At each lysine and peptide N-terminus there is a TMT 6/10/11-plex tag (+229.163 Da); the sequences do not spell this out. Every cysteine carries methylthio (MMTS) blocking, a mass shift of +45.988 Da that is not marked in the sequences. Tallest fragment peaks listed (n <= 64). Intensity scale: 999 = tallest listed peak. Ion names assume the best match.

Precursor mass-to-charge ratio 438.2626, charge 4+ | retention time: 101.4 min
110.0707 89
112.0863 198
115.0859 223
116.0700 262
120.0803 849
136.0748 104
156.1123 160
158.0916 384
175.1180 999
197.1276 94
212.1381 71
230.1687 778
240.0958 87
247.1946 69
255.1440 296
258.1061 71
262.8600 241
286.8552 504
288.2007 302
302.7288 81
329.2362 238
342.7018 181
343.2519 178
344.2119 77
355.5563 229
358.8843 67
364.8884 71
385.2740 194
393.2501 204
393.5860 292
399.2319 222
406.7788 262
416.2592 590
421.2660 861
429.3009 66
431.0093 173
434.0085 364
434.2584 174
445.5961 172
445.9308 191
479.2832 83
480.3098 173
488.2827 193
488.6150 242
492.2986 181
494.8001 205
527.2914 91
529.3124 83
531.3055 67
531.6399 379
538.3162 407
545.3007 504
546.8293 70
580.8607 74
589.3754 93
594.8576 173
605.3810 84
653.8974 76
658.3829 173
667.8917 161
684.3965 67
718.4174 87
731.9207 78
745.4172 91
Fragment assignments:
y(1): 175.1180
b(3)-17(2+): 421.2660
immonium F: 120.0803
tag ion: 230.1687
y(3): 416.2592
y(4): 545.3007
b(3)(3+): 286.8552
b(5)-17(2+): 538.3162
y(1)-17: 158.0916
precursor-17(4+): 434.0085
y(2): 288.2007
b(8)(3+)+i: 488.6150
y(3)-17: 399.2319
b(4)-17(2+): 494.8001
immonium R-17: 112.0863
b(8)(3+): 488.2827
b(7)(3+)+i: 445.9308
precursor-17(4+)+i: 434.2584
b(6)-17(2+): 594.8576
y(5): 658.3829
b(7)(3+): 445.5961
b(7)(2+): 667.8917
y(4)-18: 527.2914
y(6): 745.4172
EQ-18 internal: 240.0958
b(8)(2+): 731.9207
b(5)(3+): 364.8884
EQ internal: 258.1061
b(5)(2+): 546.8293
Leading candidate: KRDFSLEQLR
Assignment confidence: 99%
Alternatives: none
Modified residues: only the fixed ones
Chemical formula: C72[13C]8H134N20[15N]2O21
Mass error: -5.1 ppm
Explained intensity: 63%
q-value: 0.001

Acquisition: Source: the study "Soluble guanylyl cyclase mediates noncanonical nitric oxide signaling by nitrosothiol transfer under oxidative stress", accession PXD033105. The study's record names Mus musculus and Rattus norvegicus. Peptides were produced with trypsin as the protease. Instrument used: Q Exactive HF.